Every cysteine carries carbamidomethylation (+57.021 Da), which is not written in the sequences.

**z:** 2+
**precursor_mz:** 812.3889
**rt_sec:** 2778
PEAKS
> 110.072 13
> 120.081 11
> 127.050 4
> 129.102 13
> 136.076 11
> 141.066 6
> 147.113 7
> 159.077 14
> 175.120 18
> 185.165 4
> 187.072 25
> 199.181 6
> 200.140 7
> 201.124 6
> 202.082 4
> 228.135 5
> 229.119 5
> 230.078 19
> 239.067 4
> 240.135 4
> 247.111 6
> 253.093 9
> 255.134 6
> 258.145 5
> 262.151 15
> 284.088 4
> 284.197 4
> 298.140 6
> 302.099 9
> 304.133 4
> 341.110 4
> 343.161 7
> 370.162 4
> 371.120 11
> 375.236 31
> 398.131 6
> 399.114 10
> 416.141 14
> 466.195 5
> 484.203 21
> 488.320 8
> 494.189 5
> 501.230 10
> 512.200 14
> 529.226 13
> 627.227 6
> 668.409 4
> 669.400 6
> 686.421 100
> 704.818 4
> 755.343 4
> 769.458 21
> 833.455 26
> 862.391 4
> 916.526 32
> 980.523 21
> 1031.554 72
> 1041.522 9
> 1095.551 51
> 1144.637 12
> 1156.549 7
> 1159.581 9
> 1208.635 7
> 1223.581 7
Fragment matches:
ion	m/z
y6	686.421
y9-CH4SO	1031.554
y9	1095.551
y8-CH4SO	916.526
y3	375.236
y7	833.455
b2	187.072
y7-CH4SO	769.458
y8	980.523
internal-DN	230.078
y1	175.120
y2	262.151
b4	416.141
b5-NH3	512.200
a2	159.077
b5	529.226
y10-CH4SO	1144.637
imm. F	120.081
a5	501.230
b4-NH3	399.114
b3	302.099
y4	488.320
internal-DNI	343.161
y10	1208.635
internal-NI-CO	200.140
b6-NH3	627.227
internal-LS	201.124
y6-NH3	669.400
b4-H2O	398.131
internal-NI	228.135
internal-ID	229.119
y6-H2O	668.409
b3-H2O	284.088
internal-DN-CO	202.082
Proposed peptide: GEDNIDFM(ox)PTILSR, 0.99
Molecular formula: C69H110N18O25S
Calculated monoisotopic mass: 1622.7610 Da
Intensity explained: 75%
Bonds covered: 11 of 13
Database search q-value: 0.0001
Observed mass: 1622.763 Da
Order taken from the database: G1-E2, P9-T10

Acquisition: Protein cleavage by trypsin. Fragmentation was carried out by HCD.